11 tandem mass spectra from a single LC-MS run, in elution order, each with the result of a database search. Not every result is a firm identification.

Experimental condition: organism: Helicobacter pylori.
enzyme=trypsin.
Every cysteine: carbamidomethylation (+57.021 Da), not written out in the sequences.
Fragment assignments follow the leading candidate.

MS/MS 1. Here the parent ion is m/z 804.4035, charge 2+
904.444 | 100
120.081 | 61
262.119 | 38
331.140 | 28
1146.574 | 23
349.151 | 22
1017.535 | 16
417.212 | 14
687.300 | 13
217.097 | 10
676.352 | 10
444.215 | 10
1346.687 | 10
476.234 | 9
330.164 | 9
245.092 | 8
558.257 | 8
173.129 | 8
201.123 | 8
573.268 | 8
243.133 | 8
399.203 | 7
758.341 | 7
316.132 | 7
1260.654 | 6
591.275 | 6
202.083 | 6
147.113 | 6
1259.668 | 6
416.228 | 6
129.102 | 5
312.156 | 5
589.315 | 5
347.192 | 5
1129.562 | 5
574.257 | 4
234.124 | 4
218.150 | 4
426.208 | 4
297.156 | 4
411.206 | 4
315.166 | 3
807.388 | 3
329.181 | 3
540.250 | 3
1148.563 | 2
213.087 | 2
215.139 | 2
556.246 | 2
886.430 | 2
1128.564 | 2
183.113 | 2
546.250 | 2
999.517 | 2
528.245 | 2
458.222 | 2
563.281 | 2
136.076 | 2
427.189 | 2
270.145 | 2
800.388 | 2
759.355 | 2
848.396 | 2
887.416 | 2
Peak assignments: 147.113 (y1), 218.150 (y2), 347.192 (y3), 476.234 (y4), 589.315 (y5), 676.352 (y6), 807.388 (y7), 904.444 (y8), 1017.535 (y9), 1146.574 (y10), 1259.668 (y11), 1346.687 (y12), 262.119 (b2), 349.151 (b3), 591.275 (b5), 129.102 (y1-H2O), 201.123 (y2-NH3), 329.181 (y3-H2O), 330.164 (y3-NH3), 458.222 (y4-H2O), 886.430 (y8-H2O), 887.416 (y8-NH3), 999.517 (y9-H2O), 1128.564 (y10-H2O), 245.092 (b2-NH3), 331.140 (b3-H2O), 573.268 (b5-H2O), 574.257 (b5-NH3), 234.124 (a2), 563.281 (a5), 202.083 (internal-NS), 215.139 (internal-IE-CO), 243.133 (internal-IE), 297.156 (internal-NSI-H2O), 315.166 (internal-NSI), 316.132 (internal-PMS), 558.257 (internal-PMSLE), 687.300 (internal-PMSLEE), 120.081 (immonium F)
Possible identities: {"FNSIEIPMSLEEAK": "secure"}
Share of listed intensity explained: 80%
Backbone bonds with an ion: 12 of 13
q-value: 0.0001

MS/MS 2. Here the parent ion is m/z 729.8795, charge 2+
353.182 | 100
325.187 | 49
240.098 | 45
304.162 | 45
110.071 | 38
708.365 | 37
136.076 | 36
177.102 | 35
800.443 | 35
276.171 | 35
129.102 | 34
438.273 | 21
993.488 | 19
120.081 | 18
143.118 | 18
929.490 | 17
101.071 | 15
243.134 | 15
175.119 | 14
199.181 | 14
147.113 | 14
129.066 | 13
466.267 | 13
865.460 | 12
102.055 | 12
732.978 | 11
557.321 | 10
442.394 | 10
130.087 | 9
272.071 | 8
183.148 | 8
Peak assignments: 147.113 (y1), 708.365 (y6), 993.488 (y9), 240.098 (b2), 353.182 (b3), 466.267 (b4), 129.102 (y1-H2O), 130.087 (y1-NH3), 929.490 (y9-CH4SO), 325.187 (a3), 438.273 (a4), 101.071 (immonium Q), 102.055 (immonium E)
Possible identities: {"(pyro)-QQLIEGVSDLM(ox)VK": "probable"}
Share of listed intensity explained: 51%
Backbone bonds with an ion: 5 of 12
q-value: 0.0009
Protein match: Probable tautomerase HP_0924 (HP_0924, O25581)
Protein positions: 21-33
Species: Helicobacter pylori

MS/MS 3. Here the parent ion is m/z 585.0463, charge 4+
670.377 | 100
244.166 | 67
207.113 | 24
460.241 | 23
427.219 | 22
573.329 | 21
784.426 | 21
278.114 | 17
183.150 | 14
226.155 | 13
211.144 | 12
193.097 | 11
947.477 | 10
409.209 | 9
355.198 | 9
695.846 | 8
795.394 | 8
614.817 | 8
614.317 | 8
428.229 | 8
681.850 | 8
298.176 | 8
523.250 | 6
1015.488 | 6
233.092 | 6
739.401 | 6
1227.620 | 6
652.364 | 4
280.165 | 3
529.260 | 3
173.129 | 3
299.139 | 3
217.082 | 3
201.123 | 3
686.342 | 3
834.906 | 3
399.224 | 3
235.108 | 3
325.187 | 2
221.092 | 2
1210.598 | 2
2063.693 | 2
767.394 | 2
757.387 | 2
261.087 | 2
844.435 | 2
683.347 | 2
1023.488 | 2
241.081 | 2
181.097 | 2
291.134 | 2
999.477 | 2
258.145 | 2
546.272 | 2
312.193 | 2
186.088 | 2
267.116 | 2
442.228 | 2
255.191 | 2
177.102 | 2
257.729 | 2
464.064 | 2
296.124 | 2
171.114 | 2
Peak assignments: 244.166 (y2), 460.241 (y4), 573.329 (y5), 670.377 (y6), 784.426 (y7), 947.477 (y8), 428.229 (b3), 529.260 (b9^2), 1227.620 (b11), 614.317 (b11^2), 695.846 (b12^2), 226.155 (y2-H2O), 355.198 (y3-H2O), 442.228 (y4-H2O), 652.364 (y6-H2O), 767.394 (y7-NH3), 1210.598 (b11-NH3), 171.114 (internal-IG), 173.129 (internal-SI-CO), 183.150 (internal-PL-CO), 193.097 (internal-GY-CO), 201.123 (internal-SI), 211.144 (internal-PL), 217.082 (internal-ES), 221.092 (internal-GY), 258.145 (internal-SIG), 278.114 (internal-YN), 280.165 (internal-PLS-H2O), 298.176 (internal-PLS), 325.187 (internal-NPL), 427.219 (internal-PLSE), 614.817 (b11^2+i)
Possible identities: {"RRDGGWIESIGYYNPLSEPK": "probable"}
Share of listed intensity explained: 77%
Backbone bonds with an ion: 9 of 19
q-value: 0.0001
Protein match: Small ribosomal subunit protein bS16 (rpsP, P56023)
Protein positions: 27-46
Species: Helicobacter pylori

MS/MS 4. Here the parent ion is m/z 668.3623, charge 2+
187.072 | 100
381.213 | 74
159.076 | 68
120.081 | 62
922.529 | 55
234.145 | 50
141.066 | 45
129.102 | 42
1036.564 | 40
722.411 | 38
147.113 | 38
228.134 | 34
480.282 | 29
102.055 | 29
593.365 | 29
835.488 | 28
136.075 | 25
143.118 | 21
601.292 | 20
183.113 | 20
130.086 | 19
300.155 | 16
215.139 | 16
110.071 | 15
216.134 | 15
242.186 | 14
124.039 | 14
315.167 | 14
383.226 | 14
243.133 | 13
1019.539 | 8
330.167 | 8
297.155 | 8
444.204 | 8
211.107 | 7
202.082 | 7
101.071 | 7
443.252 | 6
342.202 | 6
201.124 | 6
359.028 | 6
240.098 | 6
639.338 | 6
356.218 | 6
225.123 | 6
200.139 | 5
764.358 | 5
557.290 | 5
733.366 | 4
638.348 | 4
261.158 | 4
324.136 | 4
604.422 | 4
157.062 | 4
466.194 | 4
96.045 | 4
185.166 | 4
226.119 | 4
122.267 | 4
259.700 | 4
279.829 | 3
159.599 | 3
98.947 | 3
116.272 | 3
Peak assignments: 147.113 (y1), 234.145 (y2), 381.213 (y3), 480.282 (y4), 593.365 (y5), 722.411 (y6), 835.488 (y7), 922.529 (y8), 1036.564 (y9), 187.072 (b2), 300.155 (b3), 129.102 (y1-H2O), 130.086 (y1-NH3), 216.134 (y2-H2O), 1019.539 (y9-NH3), 159.076 (a2), 183.113 (internal-SL-H2O), 200.139 (internal-LN-CO), 201.124 (internal-SL), 202.082 (internal-NS), 215.139 (internal-EL-CO), 225.123 (internal-EL-H2O), 228.134 (internal-LN), 243.133 (internal-EL), 297.155 (internal-LNS-H2O), 315.167 (internal-LNS), 330.167 (internal-SLE), 342.202 (internal-ELV), 356.218 (internal-LEL), 443.252 (internal-SLEL), 102.055 (immonium E), 120.081 (immonium F)
Possible identities: {"GELNSLELVFSK": "secure"}
Share of listed intensity explained: 76%
Backbone bonds with an ion: 10 of 11
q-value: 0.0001
Protein match: Phosphoribosylamine--glycine ligase (purD, A0AAW9KC97)
Protein positions: 313-324
Species: Helicobacter pylori

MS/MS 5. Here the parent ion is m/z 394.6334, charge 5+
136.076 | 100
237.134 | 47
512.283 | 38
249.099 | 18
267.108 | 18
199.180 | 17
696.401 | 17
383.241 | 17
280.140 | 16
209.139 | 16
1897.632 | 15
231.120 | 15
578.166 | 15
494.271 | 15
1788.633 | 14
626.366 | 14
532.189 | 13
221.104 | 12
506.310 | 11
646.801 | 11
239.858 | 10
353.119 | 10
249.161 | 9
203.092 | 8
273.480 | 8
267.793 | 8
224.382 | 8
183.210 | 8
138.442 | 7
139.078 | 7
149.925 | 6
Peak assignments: 383.241 (y3), 512.283 (y4), 696.401 (y6), 506.310 (b5), 494.271 (y4-H2O), 280.140 (internal-AAH), 136.076 (immonium Y)
Possible identities: {"LAAHLIQHYLLALEHVK": "uncertain", "LAAHLIQHYLLAIEHVK": "outside chance"}
Mass alone cannot separate the I and L versions.

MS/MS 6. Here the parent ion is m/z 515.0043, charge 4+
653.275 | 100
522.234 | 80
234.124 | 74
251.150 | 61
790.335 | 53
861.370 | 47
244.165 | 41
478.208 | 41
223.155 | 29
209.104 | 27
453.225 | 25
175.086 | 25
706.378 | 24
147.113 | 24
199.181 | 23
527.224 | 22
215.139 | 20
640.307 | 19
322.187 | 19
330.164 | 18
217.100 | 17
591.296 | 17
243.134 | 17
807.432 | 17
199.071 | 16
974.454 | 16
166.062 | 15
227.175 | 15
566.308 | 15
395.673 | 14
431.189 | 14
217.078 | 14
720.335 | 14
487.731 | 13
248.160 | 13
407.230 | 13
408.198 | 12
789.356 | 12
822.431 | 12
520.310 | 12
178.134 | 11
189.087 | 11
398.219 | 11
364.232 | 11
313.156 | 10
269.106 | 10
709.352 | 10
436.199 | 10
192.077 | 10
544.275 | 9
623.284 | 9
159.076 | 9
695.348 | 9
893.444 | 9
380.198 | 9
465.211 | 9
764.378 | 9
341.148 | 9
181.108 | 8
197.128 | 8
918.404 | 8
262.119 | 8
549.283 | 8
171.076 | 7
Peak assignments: 147.113 (y1), 248.160 (y2), 465.211 (y4), 522.234 (y5), 653.275 (y6), 790.335 (y7), 395.673 (y7^2), 861.370 (y8), 431.189 (y8^2), 974.454 (y9), 487.731 (y9^2), 544.275 (y10^2), 262.119 (b2), 234.124 (a2), 322.187 (internal-LAH), 330.164 (internal-IES), 364.232 (internal-LHI), 398.219 (internal-FLH), 453.225 (internal-LAHM)
Possible identities: {"NFLHIESELLAHMGGCTK": "secure"}
Share of listed intensity explained: 44%
Backbone bonds with an ion: 10 of 17
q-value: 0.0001
Protein match: Polyamine aminopropyltransferase (speE, O25503)
Protein positions: 53-70
Species: Helicobacter pylori
Probable co-eluting peptide: NPWEIVTGEIYPK [z=3] - 244.165 (y2), 407.230 (y3), 520.310 (y4), 527.224 (b4), 640.307 (b5), 706.378 (y6)

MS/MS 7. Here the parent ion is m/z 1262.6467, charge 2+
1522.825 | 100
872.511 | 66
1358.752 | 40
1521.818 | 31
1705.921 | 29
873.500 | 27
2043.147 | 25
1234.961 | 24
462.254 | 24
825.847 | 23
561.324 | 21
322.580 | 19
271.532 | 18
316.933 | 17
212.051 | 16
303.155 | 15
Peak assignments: 462.254 (y4), 561.324 (y5), 872.511 (y8), 1358.752 (y13), 1521.818 (y14)
Possible identities: {"MSTEELAQIYAVQSTPTIVLSDK": "uncertain"}

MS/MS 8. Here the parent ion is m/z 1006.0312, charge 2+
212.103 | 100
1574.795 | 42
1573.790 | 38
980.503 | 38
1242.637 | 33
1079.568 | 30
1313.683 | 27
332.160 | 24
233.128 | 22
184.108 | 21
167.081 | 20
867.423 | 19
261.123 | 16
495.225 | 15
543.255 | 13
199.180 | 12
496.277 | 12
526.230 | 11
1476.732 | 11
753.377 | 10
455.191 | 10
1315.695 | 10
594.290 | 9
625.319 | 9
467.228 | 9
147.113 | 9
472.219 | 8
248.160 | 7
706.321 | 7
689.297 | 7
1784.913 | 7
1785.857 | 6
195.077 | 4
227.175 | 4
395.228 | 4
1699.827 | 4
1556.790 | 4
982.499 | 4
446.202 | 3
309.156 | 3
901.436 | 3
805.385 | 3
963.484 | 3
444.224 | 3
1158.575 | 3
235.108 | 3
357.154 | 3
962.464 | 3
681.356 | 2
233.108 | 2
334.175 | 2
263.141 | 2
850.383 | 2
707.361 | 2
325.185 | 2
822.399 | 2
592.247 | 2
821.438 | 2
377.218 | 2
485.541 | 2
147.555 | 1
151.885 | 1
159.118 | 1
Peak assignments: 147.113 (y1), 248.160 (y2), 395.228 (y3), 496.277 (y4), 625.319 (y5), 753.377 (y6), 867.423 (y7), 980.503 (y8), 1079.568 (y9), 1242.637 (y10), 1313.683 (y11), 1476.732 (y12), 1573.790 (y13), 227.175 (b2), 377.218 (y3-H2O), 963.484 (y8-NH3), 681.356 (b6-NH3), 199.180 (a2), 184.108 (internal-PN-CO), 212.103 (internal-PN), 233.128 (internal-PY-CO), 235.108 (internal-YA), 261.123 (internal-PY), 263.141 (internal-YV), 309.156 (internal-PNP), 325.185 (internal-LPN), 332.160 (internal-PYA), 334.175 (internal-AYV), 446.202 (internal-NPYA), 472.219 (internal-PNPY), 495.225 (internal-PYAY), 543.255 (internal-PNPYA), 594.290 (internal-PYAYV), 706.321 (internal-PNPYAY), 1574.795 (y13+i)
Possible identities: {"LLPNPYAYVLNQETFTK": "secure"}
Share of listed intensity explained: 81%
Backbone bonds with an ion: 14 of 16
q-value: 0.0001

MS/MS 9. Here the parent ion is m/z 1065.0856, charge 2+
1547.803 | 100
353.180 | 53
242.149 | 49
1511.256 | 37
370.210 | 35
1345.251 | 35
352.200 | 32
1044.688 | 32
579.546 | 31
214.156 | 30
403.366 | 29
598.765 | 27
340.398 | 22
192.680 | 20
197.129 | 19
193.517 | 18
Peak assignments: 1547.803 (y14), 242.149 (b2), 370.210 (b3), 352.200 (b3-H2O), 353.180 (b3-NH3), 214.156 (a2)
Possible identities: {"QIQLVGDDLFVTNANILQK": "outside chance", "QIQLVGDDLFVTNANLLQK": "outside chance"}
Mass alone cannot separate the I and L versions.

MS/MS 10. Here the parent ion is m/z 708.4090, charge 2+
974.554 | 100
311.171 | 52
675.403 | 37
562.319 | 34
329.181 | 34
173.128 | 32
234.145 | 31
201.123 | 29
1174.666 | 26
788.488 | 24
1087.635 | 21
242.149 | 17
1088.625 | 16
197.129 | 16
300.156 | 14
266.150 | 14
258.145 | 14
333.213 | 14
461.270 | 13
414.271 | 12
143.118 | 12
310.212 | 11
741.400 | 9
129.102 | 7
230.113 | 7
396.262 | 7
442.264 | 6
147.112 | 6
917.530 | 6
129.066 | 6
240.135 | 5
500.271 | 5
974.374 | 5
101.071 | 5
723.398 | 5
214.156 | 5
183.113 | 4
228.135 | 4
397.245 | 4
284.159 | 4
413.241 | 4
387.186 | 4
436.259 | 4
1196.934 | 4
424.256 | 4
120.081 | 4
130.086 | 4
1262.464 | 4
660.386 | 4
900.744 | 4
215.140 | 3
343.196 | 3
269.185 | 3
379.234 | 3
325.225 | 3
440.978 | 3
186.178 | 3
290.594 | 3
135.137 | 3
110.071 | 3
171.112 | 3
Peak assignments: 147.112 (y1), 234.145 (y2), 333.213 (y3), 461.270 (y4), 562.319 (y5), 675.403 (y6), 788.488 (y7), 917.530 (y8), 974.554 (y9), 1087.635 (y10), 1174.666 (y11), 129.066 (b2), 242.149 (b3), 329.181 (b4), 442.264 (b5), 129.102 (y1-H2O), 130.086 (y1-NH3), 311.171 (b4-H2O), 424.256 (b5-H2O), 723.398 (b8-H2O), 101.071 (a2), 214.156 (a3), 414.271 (a5), 143.118 (internal-GI-CO), 171.112 (internal-GI), 173.128 (internal-IS-CO), 183.113 (internal-IS-H2O), 197.129 (internal-LT-H2O), 201.123 (internal-IS), 215.140 (internal-LT), 228.135 (internal-QV), 230.113 (internal-TQ), 240.135 (internal-GIS-H2O), 258.145 (internal-GIS), 300.156 (internal-LGE), 343.196 (internal-LTQ), 387.186 (internal-SLGE), 413.241 (internal-LGEI)
Possible identities: {"AGISLGEILTQVSK": "secure"}
Share of listed intensity explained: 84%
Backbone bonds with an ion: 12 of 13
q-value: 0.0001

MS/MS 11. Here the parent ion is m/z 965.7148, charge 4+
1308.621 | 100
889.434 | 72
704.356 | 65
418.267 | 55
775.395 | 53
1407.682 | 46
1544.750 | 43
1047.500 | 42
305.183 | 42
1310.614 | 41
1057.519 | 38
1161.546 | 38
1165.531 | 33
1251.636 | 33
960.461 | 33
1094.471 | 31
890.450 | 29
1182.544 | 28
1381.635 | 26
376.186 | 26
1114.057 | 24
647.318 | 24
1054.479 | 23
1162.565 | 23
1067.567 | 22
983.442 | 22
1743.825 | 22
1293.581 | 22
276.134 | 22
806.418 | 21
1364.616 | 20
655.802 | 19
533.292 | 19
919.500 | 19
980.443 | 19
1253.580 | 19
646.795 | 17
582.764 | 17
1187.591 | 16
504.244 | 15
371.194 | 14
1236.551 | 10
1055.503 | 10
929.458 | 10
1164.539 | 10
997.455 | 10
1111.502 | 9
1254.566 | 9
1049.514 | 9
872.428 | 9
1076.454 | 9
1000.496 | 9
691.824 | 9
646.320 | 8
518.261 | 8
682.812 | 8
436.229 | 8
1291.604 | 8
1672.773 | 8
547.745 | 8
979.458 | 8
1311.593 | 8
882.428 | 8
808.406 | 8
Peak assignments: 305.183 (y3), 418.267 (y4), 533.292 (y5), 704.356 (y7), 775.395 (y8), 889.434 (y9), 960.461 (y10), 1047.500 (y11), 1161.546 (y12), 1308.621 (y13), 1407.682 (y14), 1544.750 (y15), 1672.773 (y16), 1743.825 (y17), 872.428 (y17^2), 1057.519 (y21^2), 1114.057 (y22^2), 1187.591 (y23^2), 1291.604 (y13-NH3), 371.194 (internal-LDAA), 376.186 (internal-FLD), 436.229 (internal-AQHV)
Possible identities: {"(pyro)-QASITMGPSGDSGAATAFLDAALAQHVFNSANAGNDLSAK": "probable"}
Share of listed intensity explained: 52%
Backbone bonds with an ion: 17 of 39
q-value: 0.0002